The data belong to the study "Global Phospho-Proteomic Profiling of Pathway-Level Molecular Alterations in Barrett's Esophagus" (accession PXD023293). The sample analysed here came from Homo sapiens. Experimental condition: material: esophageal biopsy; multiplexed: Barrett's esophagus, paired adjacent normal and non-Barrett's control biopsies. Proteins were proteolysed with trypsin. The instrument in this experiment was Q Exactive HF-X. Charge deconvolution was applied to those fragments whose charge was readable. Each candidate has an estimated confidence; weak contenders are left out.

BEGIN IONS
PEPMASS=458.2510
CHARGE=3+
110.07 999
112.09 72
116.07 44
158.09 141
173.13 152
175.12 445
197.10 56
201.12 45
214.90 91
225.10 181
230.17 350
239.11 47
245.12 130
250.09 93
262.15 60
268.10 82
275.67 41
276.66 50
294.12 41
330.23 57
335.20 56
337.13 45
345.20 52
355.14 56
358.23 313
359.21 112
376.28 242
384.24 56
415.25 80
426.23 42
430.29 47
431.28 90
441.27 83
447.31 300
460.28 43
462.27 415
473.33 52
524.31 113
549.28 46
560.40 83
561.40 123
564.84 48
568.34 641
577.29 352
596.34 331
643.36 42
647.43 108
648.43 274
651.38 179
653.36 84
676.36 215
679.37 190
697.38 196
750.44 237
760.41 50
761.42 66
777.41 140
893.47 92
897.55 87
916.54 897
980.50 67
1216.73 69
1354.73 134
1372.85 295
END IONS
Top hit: [TMT6plex]-QTHTVDSLSR
Match probability: 99%
Modified residues: a TMT 6/10/11-plex tag on the N-terminus
Intensity explained: 54%
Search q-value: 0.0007
Protein: E3 ubiquitin-protein ligase UHRF1 (UHRF1, Q96T88)
Measured neutral mass: 1371.731 Da
Fragment annotation: 110.07 imm H | 568.34 a3 | 175.12 y1 | 462.27 y4 | 577.29 y5 | 230.17 intact tag | 596.34 b3 | 358.23 b1 | 676.36 y6 | 697.38 b4 | 679.37 b4-H2O | 173.13 int(TV-CO) | 158.09 y1-NH3 | 777.41 y7 | 245.12 y2-NH3 | 893.47 b6-H2O | 431.28 a2 | 441.27 b2-H2O | 112.09 imm R-NH3 | 980.50 b7-H2O | 262.15 y2 | 330.23 a1 | 239.11 int(TH) | 201.12 int(TV)